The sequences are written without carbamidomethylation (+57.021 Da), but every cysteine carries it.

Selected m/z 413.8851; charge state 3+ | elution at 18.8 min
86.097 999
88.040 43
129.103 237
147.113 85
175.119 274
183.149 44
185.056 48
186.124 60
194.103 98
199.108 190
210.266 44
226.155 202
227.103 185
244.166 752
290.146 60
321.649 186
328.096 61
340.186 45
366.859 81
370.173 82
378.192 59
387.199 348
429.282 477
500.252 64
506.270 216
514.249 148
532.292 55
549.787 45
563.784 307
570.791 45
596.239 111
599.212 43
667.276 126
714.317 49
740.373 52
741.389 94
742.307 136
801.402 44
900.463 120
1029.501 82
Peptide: VNT(+27.99)RPSGIPDR (70%); else (+27.99)-VNTRPSGIPDR (10%); else VNTRPS(+27.99)GIPDR (5%)
Peak annotations (top candidate):
86.097 999 imm(L/I)
88.040 43 imm(D)
129.103 237 ?
147.113 85 ?
175.119 274 y1
183.149 44 ?
185.056 48 ?
186.124 60 a2
194.103 98 y3^2
199.108 190 ?
210.266 44 ?
226.155 202 ?
227.103 185 ?
244.166 752 ?
290.146 60 y2
321.649 186 ?
328.096 61 ?
340.186 45 ?
366.859 81 ?
370.173 82 y3-NH3
378.192 59 ?
387.199 348 y3
429.282 477 ?
500.252 64 ?
506.270 216 ?
514.249 148 ?
532.292 55 ?
549.787 45 ?
563.784 307 ?
570.791 45 y10^2
596.239 111 ?
599.212 43 ?
667.276 126 ?
714.317 49 ?
740.373 52 b7
741.389 94 y7
742.307 136 ?
801.402 44 ?
900.463 120 ?
1029.501 82 ?

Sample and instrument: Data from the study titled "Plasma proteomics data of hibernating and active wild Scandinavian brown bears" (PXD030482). Source species: Ursus arctos arctos. Plasma proteomics of wild subadult Scandinavian brown bears sampled during hibernation (winter) and in the active state (summer). Paired winter and summer samples from the same bears allow identification of proteins linked to hibernation physiology. EDTA plasma denatured with deoxycholate, reduced, alkylated, 50K MWCO filtration, permeate trypsin digested, StageTip desalted; nanoLC (C18, 60 min gradient) Q Exactive HF, data-dependent top-20 HCD, positive mode. Recorded for this sample: material: blood plasma (EDTA); extract: 50K MWCO filter permeate. The digestion used trypsin. Precursors were fragmented using HCD; instrument: Q Exactive HF.